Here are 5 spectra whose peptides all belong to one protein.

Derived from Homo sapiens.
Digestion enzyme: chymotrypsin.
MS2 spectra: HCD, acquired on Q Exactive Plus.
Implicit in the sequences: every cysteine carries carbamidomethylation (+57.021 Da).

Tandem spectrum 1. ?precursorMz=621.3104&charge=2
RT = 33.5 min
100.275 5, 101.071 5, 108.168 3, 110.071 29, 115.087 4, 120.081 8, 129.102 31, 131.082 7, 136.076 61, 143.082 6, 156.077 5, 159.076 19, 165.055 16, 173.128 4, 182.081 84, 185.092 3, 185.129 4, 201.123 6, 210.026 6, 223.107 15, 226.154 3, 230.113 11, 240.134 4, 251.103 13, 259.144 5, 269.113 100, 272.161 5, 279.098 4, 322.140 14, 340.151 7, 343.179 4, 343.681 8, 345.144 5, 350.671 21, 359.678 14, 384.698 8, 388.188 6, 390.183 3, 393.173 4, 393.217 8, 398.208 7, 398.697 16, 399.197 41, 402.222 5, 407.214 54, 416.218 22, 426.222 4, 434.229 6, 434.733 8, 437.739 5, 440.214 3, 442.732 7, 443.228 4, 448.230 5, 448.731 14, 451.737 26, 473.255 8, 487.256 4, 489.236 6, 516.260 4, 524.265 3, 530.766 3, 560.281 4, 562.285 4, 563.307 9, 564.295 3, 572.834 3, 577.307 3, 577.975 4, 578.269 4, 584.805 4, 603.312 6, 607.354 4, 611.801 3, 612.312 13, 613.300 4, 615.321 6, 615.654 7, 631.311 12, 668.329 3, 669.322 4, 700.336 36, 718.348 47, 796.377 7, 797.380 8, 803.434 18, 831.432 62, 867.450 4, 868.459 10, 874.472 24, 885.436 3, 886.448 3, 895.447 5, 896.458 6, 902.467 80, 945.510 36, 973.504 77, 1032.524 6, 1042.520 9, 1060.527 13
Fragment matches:
101.071  imm. Q
115.087  int AA-CO
131.082  int SA-CO
136.076  imm. Y
143.082  int AA
159.076  int SA
173.128  int SL-CO
182.081  y1
185.129  int LA
201.123  int SL
230.113  int TQ
251.103  y2-H2O
269.113  y2
272.161  int ASL
322.140  y3-H2O
340.151  y3
350.671  b7-H2O²⁺
359.678  b7²⁺
393.173  y4-H2O
407.214  b8-H2O²⁺
416.218  b8²⁺
442.732  b9-H2O²⁺
443.228  b9-NH3²⁺
451.737  b9²⁺
487.256  b10²⁺
524.265  y5
530.766  b11²⁺
560.281  b5
612.312  prec-H2O²⁺
613.300  b6-H2O
631.311  b6
700.336  b7-H2O
718.348  b7
803.434  a8
831.432  b8
874.472  a9
885.436  b9-NH3
902.467  b9
945.510  a10
973.504  b10
1042.520  b11-H2O
1060.527  b11
Peptide: RTQSSASLAASY
Confidence in the match: 99%

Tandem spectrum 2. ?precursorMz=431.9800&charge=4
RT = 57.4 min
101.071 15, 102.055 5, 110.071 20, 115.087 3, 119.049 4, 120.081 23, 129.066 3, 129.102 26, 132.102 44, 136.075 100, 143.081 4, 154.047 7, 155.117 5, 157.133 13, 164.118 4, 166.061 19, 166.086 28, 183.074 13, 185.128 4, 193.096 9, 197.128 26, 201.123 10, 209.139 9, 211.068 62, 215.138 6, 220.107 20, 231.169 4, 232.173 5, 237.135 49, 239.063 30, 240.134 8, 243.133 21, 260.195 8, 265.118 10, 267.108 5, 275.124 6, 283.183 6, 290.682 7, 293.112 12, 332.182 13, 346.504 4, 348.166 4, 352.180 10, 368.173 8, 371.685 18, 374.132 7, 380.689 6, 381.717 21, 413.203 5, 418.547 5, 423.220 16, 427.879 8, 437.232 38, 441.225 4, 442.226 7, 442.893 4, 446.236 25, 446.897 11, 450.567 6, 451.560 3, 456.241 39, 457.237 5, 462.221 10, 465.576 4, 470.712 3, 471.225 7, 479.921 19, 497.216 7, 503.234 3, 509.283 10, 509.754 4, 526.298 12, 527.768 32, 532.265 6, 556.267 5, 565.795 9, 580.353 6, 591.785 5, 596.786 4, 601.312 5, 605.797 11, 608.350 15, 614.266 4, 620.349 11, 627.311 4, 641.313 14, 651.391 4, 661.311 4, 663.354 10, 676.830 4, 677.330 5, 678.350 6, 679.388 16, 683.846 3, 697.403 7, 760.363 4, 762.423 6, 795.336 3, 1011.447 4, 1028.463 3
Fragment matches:
101.071  imm. Q
102.055  imm. E
110.071  imm. H
132.102  y1
209.139  a2
237.135  b2
243.133  y2-NH3
368.173  b3
413.203  b7²⁺
427.879  b12³⁺
465.576  b13³⁺
470.712  b8²⁺
497.216  b4
596.786  b11-H2O²⁺
605.797  b11²⁺
641.313  b12²⁺
1011.447  b9
Peptide: VHMEKEADAKAAIAQL
Confidence in the match: 99%

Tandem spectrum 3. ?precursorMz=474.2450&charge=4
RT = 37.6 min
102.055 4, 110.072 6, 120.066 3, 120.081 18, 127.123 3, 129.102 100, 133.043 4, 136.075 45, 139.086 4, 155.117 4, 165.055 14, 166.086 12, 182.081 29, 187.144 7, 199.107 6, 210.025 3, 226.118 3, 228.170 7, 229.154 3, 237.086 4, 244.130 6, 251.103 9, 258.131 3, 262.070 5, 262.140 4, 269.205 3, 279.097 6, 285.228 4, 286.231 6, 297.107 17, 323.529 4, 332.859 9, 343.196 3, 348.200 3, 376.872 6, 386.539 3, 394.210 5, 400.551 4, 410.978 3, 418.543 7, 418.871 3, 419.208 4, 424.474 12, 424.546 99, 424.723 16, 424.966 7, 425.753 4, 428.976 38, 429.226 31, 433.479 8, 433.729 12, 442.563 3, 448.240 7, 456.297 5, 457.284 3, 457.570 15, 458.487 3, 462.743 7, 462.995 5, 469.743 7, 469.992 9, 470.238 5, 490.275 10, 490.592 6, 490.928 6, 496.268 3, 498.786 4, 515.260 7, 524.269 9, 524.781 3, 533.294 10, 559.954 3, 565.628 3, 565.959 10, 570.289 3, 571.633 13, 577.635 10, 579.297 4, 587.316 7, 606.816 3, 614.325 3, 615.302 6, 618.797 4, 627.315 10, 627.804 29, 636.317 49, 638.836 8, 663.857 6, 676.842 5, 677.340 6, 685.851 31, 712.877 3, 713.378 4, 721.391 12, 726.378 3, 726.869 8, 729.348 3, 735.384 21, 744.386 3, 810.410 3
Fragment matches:
102.055  a1
133.043  imm. C(cam)
136.075  imm. Y
182.081  y1
228.170  int VK
244.130  int KD
279.097  y2-H2O
297.107  y2
332.859  b8³⁺
343.196  int VKD
424.546  b10³⁺
425.753  b7-NH3²⁺
457.570  b11³⁺
469.743  prec-H2O⁴⁺
469.992  prec-NH3⁴⁺
490.275  b8-NH3²⁺
490.592  b12³⁺
490.928  b12³⁺ iso1
498.786  b8²⁺
524.269  y4
533.294  b13³⁺
570.289  b9-NH3²⁺
571.633  b14³⁺
627.315  b10-H2O²⁺
627.804  b10-NH3²⁺
636.317  b10²⁺
676.842  b11-H2O²⁺
677.340  b11-NH3²⁺
685.851  b11²⁺
726.378  b12-H2O²⁺
735.384  b12²⁺
Peptide: ERRGRVIECDVVKDY
Confidence in the match: 98%

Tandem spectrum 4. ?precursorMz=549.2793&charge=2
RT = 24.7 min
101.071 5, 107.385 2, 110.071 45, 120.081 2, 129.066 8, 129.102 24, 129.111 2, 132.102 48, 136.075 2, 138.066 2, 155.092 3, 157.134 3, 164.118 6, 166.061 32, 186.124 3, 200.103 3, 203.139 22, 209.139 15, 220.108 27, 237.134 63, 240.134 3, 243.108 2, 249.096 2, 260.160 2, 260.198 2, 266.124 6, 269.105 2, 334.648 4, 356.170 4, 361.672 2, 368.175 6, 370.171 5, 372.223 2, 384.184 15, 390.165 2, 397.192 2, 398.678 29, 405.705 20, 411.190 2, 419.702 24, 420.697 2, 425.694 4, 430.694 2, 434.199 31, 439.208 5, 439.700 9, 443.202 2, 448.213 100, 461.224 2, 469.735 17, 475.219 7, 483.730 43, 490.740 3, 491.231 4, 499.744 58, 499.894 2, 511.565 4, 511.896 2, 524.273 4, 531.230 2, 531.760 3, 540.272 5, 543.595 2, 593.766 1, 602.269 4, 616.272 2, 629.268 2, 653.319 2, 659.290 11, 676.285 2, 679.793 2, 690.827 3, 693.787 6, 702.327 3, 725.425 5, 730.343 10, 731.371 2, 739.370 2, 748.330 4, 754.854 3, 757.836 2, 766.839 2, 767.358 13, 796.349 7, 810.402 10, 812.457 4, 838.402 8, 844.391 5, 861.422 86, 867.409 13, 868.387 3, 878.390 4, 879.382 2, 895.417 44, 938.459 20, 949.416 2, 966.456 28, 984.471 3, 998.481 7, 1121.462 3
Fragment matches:
101.071  int AG-CO
110.071  imm. H
129.066  int AG
132.102  y1
200.103  int AGA
203.139  y2
209.139  a2
237.134  b2
243.108  int NAG
260.160  y3
269.105  int HM
368.175  b3
384.184  b6²⁺
411.190  b7-NH3²⁺
419.702  b7²⁺
439.208  b8-H2O²⁺
439.700  b8-NH3²⁺
448.213  b8²⁺
475.219  b9-NH3²⁺
483.730  b9²⁺
490.740  y9-H2O²⁺
491.231  y9-NH3²⁺
499.744  y9²⁺
524.273  b4
531.230  int MREN
540.272  prec-H2O²⁺
653.319  b5
739.370  a6
767.358  b6
810.402  a7
838.402  b7
844.391  y8-NH3
861.422  y8
878.390  b8-NH3
895.417  b8
938.459  a9
966.456  b9
998.481  y9
Peptide: VHMRENAGAL
Confidence in the match: 99%

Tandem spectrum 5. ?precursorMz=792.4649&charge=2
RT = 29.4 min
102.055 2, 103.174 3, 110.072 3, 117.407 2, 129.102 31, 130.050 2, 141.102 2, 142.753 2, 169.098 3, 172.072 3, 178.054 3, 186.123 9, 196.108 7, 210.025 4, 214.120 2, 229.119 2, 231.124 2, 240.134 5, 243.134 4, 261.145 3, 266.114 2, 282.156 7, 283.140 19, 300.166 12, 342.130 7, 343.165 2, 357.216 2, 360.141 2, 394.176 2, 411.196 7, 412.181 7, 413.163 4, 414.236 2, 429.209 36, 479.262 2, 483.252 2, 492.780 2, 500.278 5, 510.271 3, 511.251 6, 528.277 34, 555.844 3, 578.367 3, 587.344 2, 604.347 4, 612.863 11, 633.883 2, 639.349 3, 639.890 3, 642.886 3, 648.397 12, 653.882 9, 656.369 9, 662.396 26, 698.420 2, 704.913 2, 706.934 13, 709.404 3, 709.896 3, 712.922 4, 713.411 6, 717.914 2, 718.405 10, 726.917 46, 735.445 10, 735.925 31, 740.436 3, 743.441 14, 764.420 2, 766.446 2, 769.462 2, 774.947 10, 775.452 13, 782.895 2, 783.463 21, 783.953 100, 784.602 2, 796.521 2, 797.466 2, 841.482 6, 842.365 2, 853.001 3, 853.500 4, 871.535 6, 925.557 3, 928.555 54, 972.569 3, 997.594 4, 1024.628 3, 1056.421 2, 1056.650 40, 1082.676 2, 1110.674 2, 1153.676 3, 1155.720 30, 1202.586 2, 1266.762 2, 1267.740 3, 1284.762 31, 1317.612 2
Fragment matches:
102.055  imm. E
172.072  b2
186.123  int GK
214.120  int NV
229.119  int EV
243.134  y2-H2O
261.145  y2
282.156  b3-H2O
283.140  b3-NH3
300.166  b3
357.216  int KEV
411.196  b4-H2O
412.181  b4-NH3
414.236  int GKEV
429.209  b4
510.271  b5-H2O
511.251  b5-NH3
528.277  b5
555.844  b10²⁺
578.367  y10²⁺
587.344  y5
604.347  b11-NH3²⁺
612.863  b11²⁺
633.883  y11-H2O²⁺
639.349  b6-NH3
642.886  y11²⁺
653.882  b12-NH3²⁺
656.369  b6
662.396  b12²⁺
698.420  y12-NH3²⁺
706.934  y12²⁺
717.914  b13-H2O²⁺
718.405  b13-NH3²⁺
726.917  b13²⁺
735.445  y13²⁺
743.441  y6
783.463  prec-H2O²⁺
783.953  prec-NH3²⁺
841.482  b8
871.535  y7
928.555  y8
997.594  b9
1056.650  y9
1082.676  a10
1110.674  b10
1155.720  y10
1266.762  y11-H2O
1267.740  y11-NH3
1284.762  y11
Peptide: NGKEVKGKRINVEL
Confidence in the match: 99%

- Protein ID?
  RNA-binding protein 14 (RBM14, Q96PK6).

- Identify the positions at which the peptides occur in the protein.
  VHMRENAGAL (40-49), ERRGRVIECDVVKDY (100-114), VHMEKEADAKAAIAQL (117-132), NGKEVKGKRINVEL (133-146), RTQSSASLAASY (517-528).

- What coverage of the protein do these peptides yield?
  67 out of 669 residues (10%).